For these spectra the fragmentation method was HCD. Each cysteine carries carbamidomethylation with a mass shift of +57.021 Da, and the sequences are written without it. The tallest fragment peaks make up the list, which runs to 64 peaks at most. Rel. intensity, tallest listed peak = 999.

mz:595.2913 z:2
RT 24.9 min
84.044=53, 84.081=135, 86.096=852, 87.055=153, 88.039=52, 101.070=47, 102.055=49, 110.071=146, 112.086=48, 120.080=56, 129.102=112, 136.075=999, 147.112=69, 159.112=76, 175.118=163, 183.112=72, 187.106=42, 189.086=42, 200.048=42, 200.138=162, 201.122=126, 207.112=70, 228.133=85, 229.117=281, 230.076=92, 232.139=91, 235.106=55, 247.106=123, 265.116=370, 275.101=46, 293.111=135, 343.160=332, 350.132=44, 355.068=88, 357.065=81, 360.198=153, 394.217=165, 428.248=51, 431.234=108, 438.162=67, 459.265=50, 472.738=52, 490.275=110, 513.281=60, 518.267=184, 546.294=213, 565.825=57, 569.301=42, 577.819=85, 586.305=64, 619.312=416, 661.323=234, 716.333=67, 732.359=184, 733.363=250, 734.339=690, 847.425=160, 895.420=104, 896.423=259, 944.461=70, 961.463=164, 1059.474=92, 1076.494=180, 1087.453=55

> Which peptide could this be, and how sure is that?
IDNLDTSAANR 0.99

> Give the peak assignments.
[(86.10, "L/I immonium"), (87.06, "N immonium"), (88.04, "D immonium"), (112.09, "R-NH3 immonium"), (175.12, "y1"), (189.09, "internal TS"), (200.14, "internal NL-CO"), (201.12, "a2"), (228.13, "internal NL"), (229.12, "b2"), (230.08, "internal DN"), (343.16, "b3"), (360.20, "y3"), (431.23, "y4"), (518.27, "y5"), (619.31, "y6"), (716.33, "y7-H2O"), (734.34, "y7"), (847.43, "y8"), (961.46, "y9"), (1059.47, "y10-NH3"), (1076.49, "y10")]

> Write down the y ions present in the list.
y1, y3, y4, y5, y6, y7, y8, y9 and y10.

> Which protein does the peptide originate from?
Glycosaminoglycan xylosylkinase (FAM20B, O75063), residues 25 to 35.